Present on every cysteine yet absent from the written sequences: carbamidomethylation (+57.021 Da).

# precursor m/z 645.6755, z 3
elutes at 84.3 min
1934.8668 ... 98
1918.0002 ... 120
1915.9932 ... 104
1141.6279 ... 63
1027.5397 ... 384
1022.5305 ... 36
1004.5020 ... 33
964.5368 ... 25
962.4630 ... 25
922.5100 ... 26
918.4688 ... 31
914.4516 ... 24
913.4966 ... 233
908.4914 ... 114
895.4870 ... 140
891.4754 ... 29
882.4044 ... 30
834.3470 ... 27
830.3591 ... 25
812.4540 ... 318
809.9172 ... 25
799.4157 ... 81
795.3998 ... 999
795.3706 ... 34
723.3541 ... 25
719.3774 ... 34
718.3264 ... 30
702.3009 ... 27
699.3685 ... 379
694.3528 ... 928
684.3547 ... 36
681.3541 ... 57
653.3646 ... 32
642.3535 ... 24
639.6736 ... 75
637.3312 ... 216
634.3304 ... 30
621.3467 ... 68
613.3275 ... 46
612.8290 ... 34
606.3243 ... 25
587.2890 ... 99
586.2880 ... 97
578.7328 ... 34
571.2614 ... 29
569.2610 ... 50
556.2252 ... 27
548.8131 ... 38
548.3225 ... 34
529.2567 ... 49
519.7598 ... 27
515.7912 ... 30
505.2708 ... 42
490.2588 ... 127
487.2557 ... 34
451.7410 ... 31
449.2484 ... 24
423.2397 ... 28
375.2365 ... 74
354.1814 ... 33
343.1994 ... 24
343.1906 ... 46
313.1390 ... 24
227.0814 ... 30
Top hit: KDVQDLLTNITGFDLSR, secure, 99%
Modifications: none
Theoretical neutral mass: 1934.0109 Da
Share of listed intensity explained: 73%
Assignments:
795.3998,y7
694.3528,y6
1027.5397,b9
699.3685,b6
812.4540,b7
913.4966,b8
637.3312,y5
895.4870,b8-H2O
490.2588,y4
908.4914,y8
586.2880,b5
639.6736,prec-H2O+++
375.2365,y3
621.3467,b11++
681.3541,b6-H2O
569.2610,b5-NH3
613.3275,b11-NH3++ iso1
505.2708,b9-H2O++
1022.5305,y9
612.8290,b11-NH3++
343.1994,b3

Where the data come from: Taxon: Adineta vaga. Sample details: material: whole animal soluble protein extract. Digest: trypsin. Run on timsTOF Pro.